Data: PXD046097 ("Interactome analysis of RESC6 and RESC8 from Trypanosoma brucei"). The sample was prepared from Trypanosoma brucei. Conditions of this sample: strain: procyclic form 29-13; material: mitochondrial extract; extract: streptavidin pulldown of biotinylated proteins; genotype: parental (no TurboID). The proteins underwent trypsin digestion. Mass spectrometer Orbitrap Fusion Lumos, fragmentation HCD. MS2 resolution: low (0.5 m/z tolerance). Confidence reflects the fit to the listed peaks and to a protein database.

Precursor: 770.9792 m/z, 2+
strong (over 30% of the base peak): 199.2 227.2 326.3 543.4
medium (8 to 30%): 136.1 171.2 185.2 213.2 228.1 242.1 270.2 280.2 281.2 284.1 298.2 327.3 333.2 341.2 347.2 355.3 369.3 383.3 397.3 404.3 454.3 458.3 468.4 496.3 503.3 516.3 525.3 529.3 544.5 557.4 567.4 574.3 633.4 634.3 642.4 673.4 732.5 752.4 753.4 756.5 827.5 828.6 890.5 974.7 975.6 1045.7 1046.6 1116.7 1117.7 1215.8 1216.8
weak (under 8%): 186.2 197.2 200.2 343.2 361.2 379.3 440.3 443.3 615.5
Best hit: LLVVAAFANVPVTVK
Confidence in the match: 99%
Lower-ranked matches: none
PTMs: none; Chemical formula: C74H125N17O18; Calculated mass: 1539.9389 Da; Share of listed intensity explained: 59%; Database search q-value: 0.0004; Order taken from the database: P11-V12, T13-K15
Labelled peaks: {"199.2": "a2", "227.2": "b2", "298.2": "a3", "326.3": "b3", "347.2": "y3", "397.3": "a4", "468.4": "a5", "496.3": "b5", "525.3": "y5-H2O", "543.4": "y5", "544.5": "y5 M+1", "567.4": "b6", "642.4": "y6", "756.5": "y7", "827.5": "y8", "828.6": "y8 M+1", "974.7": "y9", "975.6": "y9 M+1", "1045.7": "y10", "1046.6": "y10 M+1", "1116.7": "y11", "1117.7": "y11 M+1", "1215.8": "y12", "1216.8": "y12 M+1"}